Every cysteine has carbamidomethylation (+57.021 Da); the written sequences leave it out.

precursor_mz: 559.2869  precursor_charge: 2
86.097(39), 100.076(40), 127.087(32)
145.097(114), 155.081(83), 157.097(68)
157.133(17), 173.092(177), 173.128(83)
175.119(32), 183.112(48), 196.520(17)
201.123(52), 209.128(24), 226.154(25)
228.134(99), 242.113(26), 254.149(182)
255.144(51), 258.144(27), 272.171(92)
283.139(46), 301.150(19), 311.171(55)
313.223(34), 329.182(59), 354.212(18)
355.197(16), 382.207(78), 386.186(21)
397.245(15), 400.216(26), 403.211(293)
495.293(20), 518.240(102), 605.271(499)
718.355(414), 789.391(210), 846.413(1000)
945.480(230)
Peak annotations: 605.271 is y5, 718.355 is y6, 403.211 is y3, 945.480 is y9, 789.391 is y7, 254.149 is b3-H2O, 173.092 is b2, 145.097 is a2, 518.240 is y4, 228.134 is int(VGA), 272.171 is y2, 173.128 is int(TV-CO), 155.081 is b2-H2O, 382.207 is b5-H2O, 157.097 is int(VG), 329.182 is b4, 311.171 is b4-H2O, 201.123 is int(TV), 255.144 is y2-NH3, 183.112 is int(TV-H2O), 86.097 is imm. L/I, 175.119 is y1, 258.144 is int(TVG), 400.216 is b5, 386.186 is y3-NH3, 495.293 is b6-H2O
Assignment: ATVGALSDMPR (high)
Theoretical neutral mass: 1116.5597 Da
Precursor mass error: -0.4 ppm
Taxon: Sordaria macrospora
Order taken from the database: A1-T2, V3-G4

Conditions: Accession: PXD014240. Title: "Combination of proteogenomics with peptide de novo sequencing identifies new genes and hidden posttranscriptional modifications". Sampled organism(s): Sordaria macrospora. Experimental condition: strain: R19027 (wild type); genotype: wild type; genome: PRJNA391581; material: mycelium; time: 7 days; medium: BMM liquid medium; method: trypsin digestion, pH 8. For digestion, trypsin was used.